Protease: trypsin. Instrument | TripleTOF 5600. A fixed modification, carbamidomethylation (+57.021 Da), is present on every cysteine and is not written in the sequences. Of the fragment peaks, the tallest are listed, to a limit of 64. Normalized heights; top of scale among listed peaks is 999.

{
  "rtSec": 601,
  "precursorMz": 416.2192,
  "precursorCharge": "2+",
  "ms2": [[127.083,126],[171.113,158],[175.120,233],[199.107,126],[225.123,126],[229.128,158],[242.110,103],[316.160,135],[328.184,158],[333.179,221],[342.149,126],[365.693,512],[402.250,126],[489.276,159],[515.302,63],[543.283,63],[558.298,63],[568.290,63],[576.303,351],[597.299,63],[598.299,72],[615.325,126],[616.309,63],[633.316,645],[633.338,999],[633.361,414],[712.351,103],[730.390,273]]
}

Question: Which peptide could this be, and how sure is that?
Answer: TPGSGVSAR
Chance of being right: 99%

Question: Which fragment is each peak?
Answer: y1 +R at 175.120, y5 at 489.276, y6 +S at 576.303, y7 +G at 633.338, y8 +P at 730.390, y8²⁺ at 365.693, b2 +TP at 199.107, y2-NH3 at 229.128, y3-NH3 at 316.160, y6-H2O at 558.298, y7-H2O at 615.325, y7-NH3 at 616.309, a2 at 171.113

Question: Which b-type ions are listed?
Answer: b2.

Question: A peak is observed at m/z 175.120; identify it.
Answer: mz=175.120; ion=y1; description=the last residue (R), charge 1+

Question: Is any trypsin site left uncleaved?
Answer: Zero missed sites.